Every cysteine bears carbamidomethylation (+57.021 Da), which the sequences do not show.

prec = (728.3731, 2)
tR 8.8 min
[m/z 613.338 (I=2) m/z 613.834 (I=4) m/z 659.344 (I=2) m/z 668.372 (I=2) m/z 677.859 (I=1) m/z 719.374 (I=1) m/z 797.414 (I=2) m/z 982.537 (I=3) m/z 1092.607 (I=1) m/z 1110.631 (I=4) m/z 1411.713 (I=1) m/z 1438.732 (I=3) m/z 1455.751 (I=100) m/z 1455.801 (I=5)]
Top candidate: TEDKGKEYGSTIK - 90%
Modified residues: none | Formula: C62H102N16O24 | Mass error: +4.4 ppm | Explained intensity: 90% | Bond coverage: 6 of 12
Assignments: {"parent": 1455.751, "y10": 1110.631, "y9": 982.537, "y7": 797.414, "b6": 659.344, "y11++": 613.338, "y6": 668.372, "parent-H2O++": 719.374, "y12++": 677.859, "y10-H2O": 1092.607}

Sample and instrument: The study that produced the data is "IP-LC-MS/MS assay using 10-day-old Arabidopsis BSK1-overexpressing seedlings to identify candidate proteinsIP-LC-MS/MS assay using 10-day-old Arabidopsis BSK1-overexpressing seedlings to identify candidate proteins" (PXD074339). Derived from Arabidopsis thaliana. The study seeks proteins that interact with the kinase BSK1 in Arabidopsis. The sample: material: seedlings; time: 10 days; extract: anti-GFP immunoprecipitation. Digestion was done with trypsin. How were the spectra acquired? On timsTOF Pro, using CID.